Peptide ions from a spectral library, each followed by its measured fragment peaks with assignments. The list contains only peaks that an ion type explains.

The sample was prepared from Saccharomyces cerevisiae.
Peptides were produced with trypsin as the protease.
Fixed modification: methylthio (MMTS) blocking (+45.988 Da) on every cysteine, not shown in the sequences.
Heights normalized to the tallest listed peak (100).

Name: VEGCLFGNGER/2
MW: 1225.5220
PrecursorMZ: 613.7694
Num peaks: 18
102.0553 11 E immonium
120.0811 38 F immonium
158.0931 5 y(1)-NH3
175.1196 21 y(1)
187.0728 6 int(EG)
201.1242 68 a(2)
229.1192 43 b(2)
286.1415 17 b(3)
320.1105 5 int(GCL)
336.0692 8 int(EGC)
532.2494 48 y(5)
662.2908 5 y(6)-NH3
679.3193 67 y(6)
792.4031 31 y(7)
941.4000 14 y(8)
998.4217 100 y(9)
1109.4532 5 y(10)-H2O
1127.4670 25 y(10)
Confidence: firm, 99%